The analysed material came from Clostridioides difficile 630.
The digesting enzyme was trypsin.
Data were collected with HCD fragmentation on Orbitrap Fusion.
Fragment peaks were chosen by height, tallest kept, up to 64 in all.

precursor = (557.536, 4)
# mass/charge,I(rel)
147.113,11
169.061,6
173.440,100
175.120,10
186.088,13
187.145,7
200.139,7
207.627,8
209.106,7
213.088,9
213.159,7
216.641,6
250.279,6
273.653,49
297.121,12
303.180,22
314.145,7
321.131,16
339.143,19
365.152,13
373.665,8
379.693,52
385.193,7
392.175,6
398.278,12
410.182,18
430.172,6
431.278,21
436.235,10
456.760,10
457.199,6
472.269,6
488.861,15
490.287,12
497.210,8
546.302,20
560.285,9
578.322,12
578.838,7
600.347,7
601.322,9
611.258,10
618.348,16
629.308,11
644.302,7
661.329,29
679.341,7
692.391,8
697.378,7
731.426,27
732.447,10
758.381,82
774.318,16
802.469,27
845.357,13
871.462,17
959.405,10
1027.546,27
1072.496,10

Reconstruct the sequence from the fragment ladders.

The precursor sits at m/z 557.536 with charge 4+, so the neutral mass is 2226.115 Da.

y ions in order from the C-terminus, measured from water plus a proton (19.018):
y1 175.120: +156.102 = R
y2 303.180: +128.060 = Q
y3 431.278: +128.098 = K
y4 546.302: +115.024 = D
y5 661.329: +115.027 = D
y6 758.381: +97.052 = P
y7 871.462: +113.081 = L/I
y(n) 1027.546: +156.084 = a gap consistent with R, or G + V
Delta (MH+ - last y): 1199.58 = residues left unassigned

b series, read from the N-terminus, beginning at a proton (1.007):
b(n) 339.143: +338.136 = residues left unassigned
b(n) 410.182: +71.039 = A
b(n) 497.210: +87.028 = S
b(n) 611.258: +114.048 = N
b(n) 774.318: +163.060 = Y
b(n) 845.357: +71.039 = A
b(n) 959.405: +114.048 = N
b(n) 1072.496: +113.091 = L/I

The complement of y 1027.546 lies 128.09 from b 1072.496: K

Together the steps give <338.136>ASNYANLK<156.084>LPDDKQR, with each open stretch written as its mass. Read L as L or I.

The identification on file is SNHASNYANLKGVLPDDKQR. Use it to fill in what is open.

338.136: SNH, 338.134 by calculation
156.084: GV, 156.090 by calculation
The whole peptide comes to 2226.114 Da, against 2226.115 measured.

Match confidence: 0.99
Ion assignments: 175.120 -> y1 | 186.088 -> internal AN | 207.627 -> y3-NH3++ | 209.106 -> internal HA | 213.088 -> internal PD | 213.159 -> internal VL | 273.653 -> y4++ | 297.121 -> b6-H2O++ | 303.180 -> y2 | 321.131 -> b3-H2O | 339.143 -> b3 | 379.693 -> y6++ | 392.175 -> b4-H2O | 398.278 -> internal LKGV | 410.182 -> b4 | 431.278 -> y3 | 436.235 -> y7++ | 497.210 -> b5 | 546.302 -> y4 | 578.322 -> y10++ | 611.258 -> b6 | 629.308 -> b12++ | 644.302 -> y5-NH3 | 661.329 -> y5 | 758.381 -> y6 | 774.318 -> b7 | 845.357 -> b8 | 871.462 -> y7 | 959.405 -> b9 | 1027.546 -> y9 | 1072.496 -> b10